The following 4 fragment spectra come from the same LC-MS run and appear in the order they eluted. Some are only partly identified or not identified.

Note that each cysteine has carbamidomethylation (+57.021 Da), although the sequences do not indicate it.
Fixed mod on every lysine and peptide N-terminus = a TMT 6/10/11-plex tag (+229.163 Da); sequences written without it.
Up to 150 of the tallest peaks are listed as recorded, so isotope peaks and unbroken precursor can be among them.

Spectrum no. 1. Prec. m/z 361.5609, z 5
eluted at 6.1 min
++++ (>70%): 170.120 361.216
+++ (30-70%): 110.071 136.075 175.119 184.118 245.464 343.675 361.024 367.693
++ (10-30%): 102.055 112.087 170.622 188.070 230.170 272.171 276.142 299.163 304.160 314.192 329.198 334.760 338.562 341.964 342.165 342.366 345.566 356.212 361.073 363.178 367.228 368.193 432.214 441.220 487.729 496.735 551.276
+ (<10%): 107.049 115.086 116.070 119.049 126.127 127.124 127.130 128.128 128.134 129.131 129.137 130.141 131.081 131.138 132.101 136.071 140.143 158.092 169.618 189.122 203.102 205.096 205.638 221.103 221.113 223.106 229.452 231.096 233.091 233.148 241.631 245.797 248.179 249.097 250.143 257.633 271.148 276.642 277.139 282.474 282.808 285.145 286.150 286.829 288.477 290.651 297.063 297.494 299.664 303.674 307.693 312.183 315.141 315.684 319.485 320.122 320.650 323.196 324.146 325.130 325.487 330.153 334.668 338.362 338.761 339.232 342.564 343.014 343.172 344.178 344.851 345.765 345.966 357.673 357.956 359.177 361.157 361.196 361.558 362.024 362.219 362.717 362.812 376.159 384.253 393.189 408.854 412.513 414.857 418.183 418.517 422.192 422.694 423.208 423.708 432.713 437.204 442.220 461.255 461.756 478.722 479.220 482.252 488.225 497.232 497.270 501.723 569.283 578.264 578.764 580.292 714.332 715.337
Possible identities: {"HDS[Phospho]YEEHRHER": "almost certain"}
Chemical formula: C69[13C]4H108N24[15N]O27P
Precursor mass error: -0.4 ppm
From protein: Protein PRRC2B isoform X1 (prrc2b, A0A8M2BJD6)
Location: 803-813
Peaks accounted for: 102.055 imm E, 110.071 imm H, 112.087 imm R-17, 126.127 reporter ion, 127.124 reporter ion, 127.130 reporter ion, 128.128 reporter ion, 128.134 reporter ion, 129.131 reporter ion, 129.137 reporter ion, 130.141 reporter ion, 131.138 reporter ion, 136.075 imm Y, 158.092 y1-17, 175.119 y1, 184.118 b1^2+, 221.113 y3^2+, 230.170 cleaved tag, 241.631 b2^2+, 245.464 y5^3+, 245.797 y5^3+ 13C, 276.142 b3-98^2+, 276.642 b3-98^2+ 13C, 286.150 y2-18, 288.477 y6^3+, 290.651 y4-17^2+, 299.163 y4^2+, 299.664 y4^2+ 13C, 304.160 y2, 325.130 b3^2+, 339.232 a1, 341.964 prec-98^5+, 342.165 prec-98^5+ 13C, 342.366 prec-98^5+ 13C2, 342.564 prec-98^5+ 13C3, 357.673 b4-98^2+, 357.956 prec-18^5+, 359.177 y5-17^2+, 361.558 prec^5+, 367.228 b1, 367.693 y5^2+, 368.193 y5^2+ 13C, 422.192 b5-98^2+, 422.694 b5-98^2+ 13C, 423.208 y3-18, 432.214 y6^2+, 432.713 y6^2+ 13C, 441.220 y3, 442.220 y3 13C, 482.252 b2, 487.729 y7-18^2+, 496.735 y7^2+, 497.232 y7^2+ 13C, 551.276 b3-98, 578.264 y8^2+, 578.764 y8^2+ 13C, 580.292 y4-17, 714.332 b4-98, 715.337 b4-98 13C

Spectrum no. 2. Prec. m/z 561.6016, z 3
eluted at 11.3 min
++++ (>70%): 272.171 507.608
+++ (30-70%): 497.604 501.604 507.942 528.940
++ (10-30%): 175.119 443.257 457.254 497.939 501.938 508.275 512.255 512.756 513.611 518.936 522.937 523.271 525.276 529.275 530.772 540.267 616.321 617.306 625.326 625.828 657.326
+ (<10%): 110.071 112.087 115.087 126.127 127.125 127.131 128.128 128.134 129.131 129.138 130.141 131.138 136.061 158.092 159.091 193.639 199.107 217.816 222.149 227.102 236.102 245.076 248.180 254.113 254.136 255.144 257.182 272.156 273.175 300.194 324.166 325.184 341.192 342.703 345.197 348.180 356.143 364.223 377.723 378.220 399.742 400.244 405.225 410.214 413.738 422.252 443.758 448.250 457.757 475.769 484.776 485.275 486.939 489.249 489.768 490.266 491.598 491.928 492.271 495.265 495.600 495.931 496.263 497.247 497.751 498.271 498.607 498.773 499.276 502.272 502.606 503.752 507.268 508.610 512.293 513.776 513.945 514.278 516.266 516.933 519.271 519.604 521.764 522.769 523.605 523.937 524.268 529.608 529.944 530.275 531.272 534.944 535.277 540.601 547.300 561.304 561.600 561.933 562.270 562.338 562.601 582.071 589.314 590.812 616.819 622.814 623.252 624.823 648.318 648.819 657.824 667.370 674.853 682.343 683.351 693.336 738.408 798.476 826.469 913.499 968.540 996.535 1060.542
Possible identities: {"RGPSGAASM[Oxidation]PSS[Phospho]PR": "almost certain"}
Chemical formula: C62[13C]4H113N21[15N]O25PS
Precursor mass error: +1.2 ppm
From protein: Pleckstrin homology-like domain family B member 2 isoform X1 (phldb2a, A0AC58GN56)
Location: 298-311
Peaks accounted for: 112.087 imm R-17, 126.127 reporter ion, 127.125 reporter ion, 127.131 reporter ion, 128.128 reporter ion, 128.134 reporter ion, 129.131 reporter ion, 129.138 reporter ion, 130.141 reporter ion, 131.138 reporter ion, 158.092 y1-17, 175.119 y1, 193.639 b1^2+, 222.149 b2^2+, 255.144 y2-17, 272.171 y2, 273.175 y2 13C, 341.192 y3-98, 342.703 b5^2+, 378.220 b6^2+, 405.225 b7-17^2+, 413.738 b7^2+, 448.250 b8-18^2+, 457.254 b8^2+, 457.757 b8^2+ 13C, 521.764 b9-18^2+, 525.276 y5-98, 528.940 prec-98^3+, 529.275 prec-98^3+ 13C, 529.608 prec-98^3+ 13C2, 529.944 prec-98^3+ 13C3, 530.772 b9^2+, 531.272 b9^2+ 13C, 540.267 prec-64^3+, 540.601 prec-64^3+ 13C, 561.600 prec^3+, 561.933 prec^3+ 13C, 562.270 prec^3+ 13C2, 562.601 prec^3+ 13C3, 622.814 b11^2+, 623.252 y5, 657.326 b12-98^2+, 657.824 b12-98^2+ 13C, 667.370 b5-17, 738.408 b6-17, 798.476 a7, 826.469 b7, 913.499 b8, 996.535 b9-64, 1060.542 b9

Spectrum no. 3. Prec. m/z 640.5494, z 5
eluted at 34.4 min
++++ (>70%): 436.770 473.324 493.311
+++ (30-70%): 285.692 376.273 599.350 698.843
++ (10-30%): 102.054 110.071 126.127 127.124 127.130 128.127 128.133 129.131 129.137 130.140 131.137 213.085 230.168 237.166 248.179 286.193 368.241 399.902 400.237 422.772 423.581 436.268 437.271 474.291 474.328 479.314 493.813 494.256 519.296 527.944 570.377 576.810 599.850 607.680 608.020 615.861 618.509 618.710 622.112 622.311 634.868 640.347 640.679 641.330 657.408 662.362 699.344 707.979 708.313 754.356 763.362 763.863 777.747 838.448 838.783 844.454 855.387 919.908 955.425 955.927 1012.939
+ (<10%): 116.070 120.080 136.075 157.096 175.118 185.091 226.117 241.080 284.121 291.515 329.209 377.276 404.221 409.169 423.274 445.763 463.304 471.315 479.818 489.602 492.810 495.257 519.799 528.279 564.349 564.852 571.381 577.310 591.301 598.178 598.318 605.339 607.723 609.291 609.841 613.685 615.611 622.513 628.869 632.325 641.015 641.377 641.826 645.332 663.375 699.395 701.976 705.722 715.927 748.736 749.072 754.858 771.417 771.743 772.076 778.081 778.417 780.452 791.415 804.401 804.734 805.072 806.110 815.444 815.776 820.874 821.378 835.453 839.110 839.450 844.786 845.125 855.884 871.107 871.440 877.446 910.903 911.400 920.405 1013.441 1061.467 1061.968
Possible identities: {"MLPQAKES[Phospho]SEESKESISPPK": "more likely than not", "MLPQAKESS[Phospho]EESKESISPPK": "less likely"}
From protein: Kininogen-1 isoform X1 (kng1, A0A8M2BIB3)
Location: 271-290
Peaks accounted for (best match): 102.054 imm E, 126.127 reporter ion, 127.124 reporter ion, 127.130 reporter ion, 128.127 reporter ion, 128.133 reporter ion, 129.131 reporter ion, 129.137 reporter ion, 130.140 reporter ion, 131.137 reporter ion, 230.168 cleaved tag, 237.166 y2^2+, 285.692 y3^2+, 286.193 y3^2+ 13C, 329.209 y4^2+, 376.273 y1, 377.276 y1 13C, 473.324 y2, 474.291 b2, 474.328 y2 13C, 564.349 b6^2+, 564.852 b6^2+ 13C, 570.377 y3, 571.381 y3 13C, 628.869 b7^2+, 657.408 y4, 663.375 b8-98^2+, 699.395 b4, 715.927 y9^2+, 771.417 b10-98^2+, 780.452 y10^2+

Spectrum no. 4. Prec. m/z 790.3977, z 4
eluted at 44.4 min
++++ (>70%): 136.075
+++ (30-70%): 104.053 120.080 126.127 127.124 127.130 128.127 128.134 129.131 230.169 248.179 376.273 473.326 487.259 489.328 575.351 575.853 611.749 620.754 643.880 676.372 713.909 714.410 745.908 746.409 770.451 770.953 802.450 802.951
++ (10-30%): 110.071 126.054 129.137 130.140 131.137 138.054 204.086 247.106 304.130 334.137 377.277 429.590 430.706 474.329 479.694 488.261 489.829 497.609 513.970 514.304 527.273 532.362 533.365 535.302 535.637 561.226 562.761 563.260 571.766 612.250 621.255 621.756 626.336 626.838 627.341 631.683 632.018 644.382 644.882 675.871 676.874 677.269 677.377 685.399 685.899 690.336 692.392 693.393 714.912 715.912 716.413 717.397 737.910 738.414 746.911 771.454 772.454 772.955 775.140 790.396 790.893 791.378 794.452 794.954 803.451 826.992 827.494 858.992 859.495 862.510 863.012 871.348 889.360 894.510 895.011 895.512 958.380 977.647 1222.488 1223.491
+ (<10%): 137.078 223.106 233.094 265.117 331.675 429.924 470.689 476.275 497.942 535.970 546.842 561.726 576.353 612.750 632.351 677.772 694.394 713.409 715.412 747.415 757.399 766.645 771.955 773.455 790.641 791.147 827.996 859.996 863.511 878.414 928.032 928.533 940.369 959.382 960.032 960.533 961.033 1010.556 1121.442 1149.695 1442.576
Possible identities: {"NNS[Phospho]YTSYTMAIIGM[Oxidation]HGDFKPK": "almost certain"}
Chemical formula: C129[13C]12H220N30[15N]3O42PS2
Precursor mass error: +1.0 ppm
From protein: Sodium-dependent phosphate transporter 1-B (slc20a1b, Q6PFM1)
Location: 402-422
Peaks accounted for: 104.053 imm M, 110.071 imm H, 120.080 imm F, 126.127 reporter ion, 127.124 reporter ion, 127.130 reporter ion, 128.127 reporter ion, 128.134 reporter ion, 129.131 reporter ion, 129.137 reporter ion, 130.140 reporter ion, 131.137 reporter ion, 136.075 imm Y, 137.078 imm Y 13C, 230.169 cleaved tag, 233.094 internal TM, 247.106 internal YT-18, 265.117 internal YT, 304.130 internal TMA, 376.273 y1, 377.277 y1 13C, 429.590 y7^3+, 429.924 y7^3+ 13C, 473.326 y2, 474.329 y2 13C, 489.328 y4^2+, 489.829 y4^2+ 13C, 497.609 y9^3+, 497.942 y9^3+ 13C, 527.273 b3-98, 535.302 y10^3+, 535.637 y10^3+ 13C, 535.970 y10^3+ 13C2, 546.842 y5^2+, 575.351 y6^2+, 575.853 y6^2+ 13C, 576.353 y6^2+ 13C2, 643.880 y7^2+, 644.382 y7^2+ 13C, 644.882 y7^2+ 13C2, 677.377 internal GDFK, 685.399 y8-64^2+, 685.899 y8-64^2+ 13C, 690.336 b4-98, 713.909 y9-64^2+, 714.410 y9-64^2+ 13C, 714.912 y9-64^2+ 13C2, 715.412 y9-64^2+ 13C3, 717.397 y8^2+, 745.908 y9^2+, 746.409 y9^2+ 13C, 746.911 y9^2+ 13C2, 747.415 y9^2+ 13C3, 757.399 y16^3+, 770.451 y10-64^2+, 770.953 y10-64^2+ 13C, 771.454 y10-64^2+ 13C2, 771.955 y10-64^2+ 13C3, 790.396 prec^4+, 790.641 prec^4+ 13C, 790.893 prec^4+ 13C2, 791.147 prec^4+ 13C3, 802.450 y10^2+, 802.951 y10^2+ 13C, 803.451 y10^2+ 13C2, 826.992 y11-64^2+, 827.494 y11-64^2+ 13C, 827.996 y11-64^2+ 13C2, 858.992 y11^2+, 859.495 y11^2+ 13C, 859.996 y11^2+ 13C2, 862.510 y12-64^2+, 863.012 y12-64^2+ 13C, 863.511 y12-64^2+ 13C2, 871.348 b5-18, 878.414 b6-98, 889.360 b5, 894.510 y12^2+, 895.011 y12^2+ 13C, 895.512 y12^2+ 13C2, 928.032 y13-64^2+, 928.533 y13-64^2+ 13C, 958.380 b6-18, 959.382 b6-18 13C, 960.032 y13^2+, 960.533 y13^2+ 13C, 961.033 y13^2+ 13C2, 977.647 y4, 1010.556 y14^2+, 1121.442 b7-18, 1149.695 y6, 1222.488 b8-18, 1223.491 b8-18 13C, 1442.576 b10

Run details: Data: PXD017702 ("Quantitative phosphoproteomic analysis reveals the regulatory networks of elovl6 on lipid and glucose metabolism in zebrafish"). Species of origin: Danio rerio. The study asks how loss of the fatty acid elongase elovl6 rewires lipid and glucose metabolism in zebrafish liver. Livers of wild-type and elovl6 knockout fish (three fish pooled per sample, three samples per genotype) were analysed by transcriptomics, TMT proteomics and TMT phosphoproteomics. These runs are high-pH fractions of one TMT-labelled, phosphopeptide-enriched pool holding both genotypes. Sample details: material: liver; extract: IMAC phosphopeptide enrichment; tmt mix: wild type and elovl6 knockout livers. The protein sample was treated with trypsin for digestion. The spectra come from Q Exactive Plus, and fragmentation was by HCD.